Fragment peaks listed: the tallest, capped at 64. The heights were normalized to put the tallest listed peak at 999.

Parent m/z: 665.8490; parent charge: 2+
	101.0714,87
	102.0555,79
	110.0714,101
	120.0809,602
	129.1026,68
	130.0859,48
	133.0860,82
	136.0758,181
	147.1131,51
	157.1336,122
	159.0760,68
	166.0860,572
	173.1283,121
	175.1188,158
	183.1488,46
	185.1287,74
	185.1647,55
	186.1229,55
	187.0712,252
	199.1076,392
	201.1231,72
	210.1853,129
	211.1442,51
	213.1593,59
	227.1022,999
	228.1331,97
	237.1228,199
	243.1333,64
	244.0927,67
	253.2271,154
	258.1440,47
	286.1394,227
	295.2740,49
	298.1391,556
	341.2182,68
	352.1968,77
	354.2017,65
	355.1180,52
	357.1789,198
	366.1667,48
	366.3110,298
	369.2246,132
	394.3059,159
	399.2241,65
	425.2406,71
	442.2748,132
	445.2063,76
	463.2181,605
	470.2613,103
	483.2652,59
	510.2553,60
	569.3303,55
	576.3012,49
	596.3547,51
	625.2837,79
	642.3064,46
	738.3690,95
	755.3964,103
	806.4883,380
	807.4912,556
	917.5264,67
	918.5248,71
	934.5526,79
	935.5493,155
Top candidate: GEVLENLIPEAF - 99%
Modifications: none
Theoretical neutral mass: 1329.6816 Da
Precursor error: +1.4 ppm
Bond coverage: 9 of 11
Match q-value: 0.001
Observed mass: 1329.683 Da
Order taken from the database: G1-E2, E5-N6
Matched peaks: y4 463.22 | imm. F 120.08 | y1 166.09 | int PEA 298.14 | b2 187.07 | b3 286.14 | y2 237.12 | int LEN 357.18 | b7 755.40 | int LENL 470.26 | b7-NH3 738.37 | imm. E 102.06 | b6-NH3 625.28 | y4-H2O 445.21 | int NLI 341.22 | a2 159.08 | b4 399.22 | b5-H2O 510.26 | y5 576.30 | y3 366.17 | a3 258.14 | b6 642.31

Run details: Digestion of the proteins employed trypsin. Fragmentation by HCD; spectra measured on Q Exactive HF.